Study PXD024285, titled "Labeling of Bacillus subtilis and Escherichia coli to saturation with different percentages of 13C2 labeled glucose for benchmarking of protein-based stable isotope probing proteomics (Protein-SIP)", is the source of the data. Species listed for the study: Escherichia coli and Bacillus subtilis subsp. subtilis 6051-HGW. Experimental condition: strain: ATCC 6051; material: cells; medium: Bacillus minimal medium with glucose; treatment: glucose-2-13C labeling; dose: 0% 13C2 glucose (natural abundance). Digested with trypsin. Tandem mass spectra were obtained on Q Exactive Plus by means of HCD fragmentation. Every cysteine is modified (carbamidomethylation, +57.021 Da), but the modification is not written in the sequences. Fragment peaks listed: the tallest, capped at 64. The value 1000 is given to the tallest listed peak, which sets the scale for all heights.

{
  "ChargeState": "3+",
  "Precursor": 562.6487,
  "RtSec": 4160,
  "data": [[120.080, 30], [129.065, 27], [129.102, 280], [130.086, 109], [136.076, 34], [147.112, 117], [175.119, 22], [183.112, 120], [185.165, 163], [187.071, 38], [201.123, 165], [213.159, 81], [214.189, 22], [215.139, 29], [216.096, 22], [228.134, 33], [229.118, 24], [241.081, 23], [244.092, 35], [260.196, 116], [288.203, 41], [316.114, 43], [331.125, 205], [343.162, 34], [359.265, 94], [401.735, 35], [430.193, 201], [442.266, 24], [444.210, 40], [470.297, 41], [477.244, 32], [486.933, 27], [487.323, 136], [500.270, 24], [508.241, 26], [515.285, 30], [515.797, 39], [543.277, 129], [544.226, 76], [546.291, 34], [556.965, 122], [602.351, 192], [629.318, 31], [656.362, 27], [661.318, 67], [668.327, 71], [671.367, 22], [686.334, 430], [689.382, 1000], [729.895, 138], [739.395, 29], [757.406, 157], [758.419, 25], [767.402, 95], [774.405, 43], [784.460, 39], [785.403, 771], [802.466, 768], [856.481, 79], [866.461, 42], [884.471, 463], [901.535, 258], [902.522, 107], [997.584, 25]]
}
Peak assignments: 129.102 y1-18; 130.086 y1-17; 147.112 y1; 183.112 LS-18 internal; 185.165 VL-28 internal; 187.071 EG internal; 201.123 LS internal; 213.159 VL internal; 214.189 a2; 216.096 DQ-28 internal; 228.134 QV internal; 244.092 DQ internal; 260.196 y2; 316.114 EEG internal; 331.125 SDQ internal; 343.162 DQV internal; 359.265 y3; 401.735 y7(2+); 430.193 SDQV internal; 442.266 y8-18(2+); 444.210 LSDQ internal; 470.297 y4-17; 487.323 y4; 500.270 b4; 602.351 y5; 629.318 b5; 668.327 b6-18; 671.367 y6-18; 686.334 b6; 689.382 y6; 757.406 a7; 784.460 y7-18; 785.403 b7; 802.466 y7; 856.481 a8; 866.461 b8-18; 884.471 b8; 901.535 y8
Candidate sequences:
  KIEEEGVVLSDQVLK (prob. 99%)
Chemical formula: C74H128N18O26; Intensity explained: 83%; Source protein: Xanthine phosphoribosyltransferase (xpt, P42085); Protein's organism: Bacillus subtilis; Neutral mass: 1684.924 Da; Order not fixed by the main ion series: K1-E4